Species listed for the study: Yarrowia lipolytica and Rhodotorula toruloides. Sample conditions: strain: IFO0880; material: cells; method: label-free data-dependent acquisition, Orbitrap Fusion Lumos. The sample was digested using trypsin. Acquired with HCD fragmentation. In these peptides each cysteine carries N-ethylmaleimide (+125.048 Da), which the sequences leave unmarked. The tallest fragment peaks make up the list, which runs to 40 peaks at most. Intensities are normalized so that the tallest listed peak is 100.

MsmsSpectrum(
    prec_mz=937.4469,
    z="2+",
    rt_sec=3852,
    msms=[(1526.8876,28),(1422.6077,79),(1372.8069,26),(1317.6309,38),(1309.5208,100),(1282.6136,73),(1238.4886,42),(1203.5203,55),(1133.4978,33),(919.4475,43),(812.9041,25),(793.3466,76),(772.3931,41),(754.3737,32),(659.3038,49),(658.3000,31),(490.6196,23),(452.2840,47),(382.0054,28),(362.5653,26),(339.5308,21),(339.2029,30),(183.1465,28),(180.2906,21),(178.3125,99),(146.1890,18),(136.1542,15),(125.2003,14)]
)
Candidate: GAPIIIANDTDPSFDDGR
Reliability: probable
PTMs: none
Elemental formula: C80H124N22O30
Precursor error: -3.3 ppm
Intensity explained: 33%
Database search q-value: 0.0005
Observed mass: 1872.879 Da
Stretches of unproven order: G1-I4, N8-D11, P12-R18
Fragment assignments: 339.2029 = b4, 452.2840 = b5, 793.3466 = y7, 1238.4886 = y11, 1309.5208 = y12, 1422.6077 = y13